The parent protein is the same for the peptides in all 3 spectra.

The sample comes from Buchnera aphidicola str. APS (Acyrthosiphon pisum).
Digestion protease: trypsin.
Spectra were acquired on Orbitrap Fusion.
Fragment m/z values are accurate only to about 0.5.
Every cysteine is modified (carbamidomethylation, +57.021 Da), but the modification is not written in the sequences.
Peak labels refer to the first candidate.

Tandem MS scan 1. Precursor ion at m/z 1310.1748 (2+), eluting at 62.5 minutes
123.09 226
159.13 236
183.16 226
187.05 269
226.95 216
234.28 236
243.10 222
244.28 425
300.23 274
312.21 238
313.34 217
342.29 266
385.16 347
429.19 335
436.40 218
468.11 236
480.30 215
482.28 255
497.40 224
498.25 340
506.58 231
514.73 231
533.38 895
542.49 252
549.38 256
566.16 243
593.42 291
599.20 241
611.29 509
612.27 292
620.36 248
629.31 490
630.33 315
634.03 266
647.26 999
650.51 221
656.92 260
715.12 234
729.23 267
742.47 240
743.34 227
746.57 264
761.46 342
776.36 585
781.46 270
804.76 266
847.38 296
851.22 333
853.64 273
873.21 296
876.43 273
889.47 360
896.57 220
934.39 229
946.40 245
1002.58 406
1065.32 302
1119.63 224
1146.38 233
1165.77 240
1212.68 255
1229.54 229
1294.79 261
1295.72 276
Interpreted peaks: 234.28 y2, 436.40 y4, 533.38 y5, 647.26 y6, 776.36 y7, 889.47 y8, 1002.58 y9, 1165.77 y10, 1294.79 y11, 187.05 b2, 300.23 b3, 429.19 b4, 629.31 b6, 742.47 b7, 1212.68 b11, 498.25 b5-H2O, 611.29 b6-H2O, 159.13 a2
Proposed peptide: SVIESLINENLIEYLLENPSDSK 99%

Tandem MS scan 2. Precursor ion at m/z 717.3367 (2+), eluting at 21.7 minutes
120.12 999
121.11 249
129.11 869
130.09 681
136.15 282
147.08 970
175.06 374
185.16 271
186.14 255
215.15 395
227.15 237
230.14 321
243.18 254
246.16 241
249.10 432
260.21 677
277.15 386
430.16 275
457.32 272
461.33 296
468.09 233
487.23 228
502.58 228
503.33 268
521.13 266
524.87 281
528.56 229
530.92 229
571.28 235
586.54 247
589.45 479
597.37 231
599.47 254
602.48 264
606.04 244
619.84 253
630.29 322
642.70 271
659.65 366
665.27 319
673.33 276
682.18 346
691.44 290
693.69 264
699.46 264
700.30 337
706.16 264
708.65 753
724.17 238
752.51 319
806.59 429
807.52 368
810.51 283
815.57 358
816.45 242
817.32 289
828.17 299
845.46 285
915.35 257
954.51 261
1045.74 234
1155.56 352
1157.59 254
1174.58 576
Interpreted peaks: 147.08 y1, 260.21 y2, 589.45 y5, 752.51 y6, 230.14 b2, 682.18 b6, 845.46 b7, 1174.58 b10, 129.11 y1-H2O, 243.18 y2-NH3, 665.27 b6-NH3, 915.35 b8-NH3, 1157.59 b10-NH3, 708.65 p-H2O^2, 136.15 imm(Y)
Proposed peptide: DNSNNHYSIEIK 99%

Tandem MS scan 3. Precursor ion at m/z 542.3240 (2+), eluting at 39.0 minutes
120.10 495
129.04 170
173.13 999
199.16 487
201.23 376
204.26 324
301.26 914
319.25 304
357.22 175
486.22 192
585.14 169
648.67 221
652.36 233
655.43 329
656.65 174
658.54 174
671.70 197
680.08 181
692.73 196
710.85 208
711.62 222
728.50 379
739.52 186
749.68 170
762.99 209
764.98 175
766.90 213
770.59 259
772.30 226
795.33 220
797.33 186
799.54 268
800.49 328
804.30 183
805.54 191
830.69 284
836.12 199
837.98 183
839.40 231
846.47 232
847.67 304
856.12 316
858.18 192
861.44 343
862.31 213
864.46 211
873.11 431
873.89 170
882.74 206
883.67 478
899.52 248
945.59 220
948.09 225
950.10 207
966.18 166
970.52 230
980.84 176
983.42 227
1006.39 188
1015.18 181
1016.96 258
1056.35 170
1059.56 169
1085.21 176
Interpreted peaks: 204.26 y2, 301.26 y3, 655.43 y7, 770.59 y8, 883.67 y9, 201.23 b2, 173.13 a2
Proposed peptide: SILDLGALPGK 99%

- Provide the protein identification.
  DNA gyrase subunit B (gyrB, P57126).

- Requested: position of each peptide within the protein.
  SVIESLINENLIEYLLENPSDSK (347-369), SILDLGALPGK (396-406), DNSNNHYSIEIK (640-651).

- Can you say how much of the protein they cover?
  46 of its 803 residues (6%).